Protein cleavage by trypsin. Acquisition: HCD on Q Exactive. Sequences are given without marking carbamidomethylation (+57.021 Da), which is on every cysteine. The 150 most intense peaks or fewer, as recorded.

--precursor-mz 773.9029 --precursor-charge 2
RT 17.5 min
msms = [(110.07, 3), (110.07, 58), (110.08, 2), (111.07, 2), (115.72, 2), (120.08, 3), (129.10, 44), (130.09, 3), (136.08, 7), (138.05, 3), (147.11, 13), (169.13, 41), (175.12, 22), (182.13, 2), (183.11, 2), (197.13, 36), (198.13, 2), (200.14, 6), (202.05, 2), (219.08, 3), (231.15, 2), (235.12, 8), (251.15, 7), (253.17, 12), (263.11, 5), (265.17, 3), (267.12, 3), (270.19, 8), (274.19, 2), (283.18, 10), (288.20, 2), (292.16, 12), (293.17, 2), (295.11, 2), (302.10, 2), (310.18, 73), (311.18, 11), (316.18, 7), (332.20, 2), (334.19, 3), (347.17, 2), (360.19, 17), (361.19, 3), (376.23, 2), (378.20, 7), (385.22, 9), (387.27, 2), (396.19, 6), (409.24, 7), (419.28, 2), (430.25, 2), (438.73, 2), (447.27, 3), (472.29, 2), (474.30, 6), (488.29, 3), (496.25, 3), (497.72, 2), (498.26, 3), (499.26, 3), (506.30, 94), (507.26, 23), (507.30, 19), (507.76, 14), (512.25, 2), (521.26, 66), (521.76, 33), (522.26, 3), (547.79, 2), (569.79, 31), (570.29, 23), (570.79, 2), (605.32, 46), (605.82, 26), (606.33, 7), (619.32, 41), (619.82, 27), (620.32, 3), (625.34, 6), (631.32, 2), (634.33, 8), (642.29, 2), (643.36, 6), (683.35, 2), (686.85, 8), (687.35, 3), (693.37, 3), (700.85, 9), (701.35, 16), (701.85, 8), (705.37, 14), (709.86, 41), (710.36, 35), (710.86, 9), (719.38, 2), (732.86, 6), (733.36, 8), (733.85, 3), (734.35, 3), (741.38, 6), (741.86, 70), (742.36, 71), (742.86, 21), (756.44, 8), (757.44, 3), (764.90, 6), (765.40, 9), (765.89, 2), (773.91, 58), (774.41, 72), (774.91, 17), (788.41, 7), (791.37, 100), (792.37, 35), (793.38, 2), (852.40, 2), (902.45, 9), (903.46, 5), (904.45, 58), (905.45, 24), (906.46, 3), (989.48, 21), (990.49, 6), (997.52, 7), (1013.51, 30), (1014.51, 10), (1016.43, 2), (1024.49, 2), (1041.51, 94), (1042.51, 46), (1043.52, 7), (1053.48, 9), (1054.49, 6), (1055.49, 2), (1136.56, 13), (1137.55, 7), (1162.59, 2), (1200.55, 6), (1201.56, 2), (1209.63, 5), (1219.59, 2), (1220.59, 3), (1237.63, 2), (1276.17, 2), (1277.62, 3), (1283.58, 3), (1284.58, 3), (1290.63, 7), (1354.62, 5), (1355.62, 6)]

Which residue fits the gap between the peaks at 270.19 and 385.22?
The separation is 115.03, consistent with aspartate (D) at residue mass 115.03.

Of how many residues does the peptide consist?
Residues: 12.

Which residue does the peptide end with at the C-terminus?
Lysine, K.

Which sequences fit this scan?
LRDQYDIHPVYK
Match confidence: 0.99

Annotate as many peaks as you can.
110.07  imm(H)
111.07  imm(H)+i
129.10  y1-H2O
130.09  y1-NH3
136.08  imm(Y)
147.11  y1
169.13  PV-CO internal
197.13  PV internal
198.13  PV internal+i
235.12  HP internal
251.15  IH internal
253.17  b2-NH3
270.19  b2
292.16  y2-H2O
293.17  y2-H2O+i
310.18  y2
311.18  y2+i
334.19  HPV internal
360.19  PVY internal
361.19  PVY internal+i
385.22  b3
396.19  b6(2+)
409.24  y3
447.27  IHPV internal
488.29  y4-H2O
496.25  b4-NH3
506.30  y4
507.30  y4+i
512.25  b8-H2O(2+)
521.26  b8(2+)
521.76  b8(2+)+i
522.26  b8(2+)+2i
569.79  b9(2+)
570.29  b9(2+)+i
570.79  b9(2+)+2i
619.32  b10(2+)
619.82  b10(2+)+i
620.32  b10(2+)+2i
643.36  y5
700.85  b11(2+)
756.44  y6
757.44  y6+i
764.90  precursor-H2O(2+)
765.40  precursor-NH3(2+)
765.89  precursor-NH3(2+)+i
791.37  b6
792.37  b6+i
793.38  b6+2i
904.45  b7
905.45  b7+i
906.46  b7+2i
1013.51  a8
1014.51  a8+i
1024.49  b8-NH3
1041.51  b8
1042.51  b8+i
1043.52  b8+2i
1162.59  y9
1209.63  a10
1237.63  b10
1277.62  y10
Likely also present: KAM[+15.9949]FSNM[+15.9949]ACSLVR (2+, m/z 773.86): y1 175.12, b2 200.14, y2 274.19, b3 347.17, y3 387.27, y4 474.30, y5 634.33, y6 705.37, y7 852.40, y9 1053.48, y10 1200.55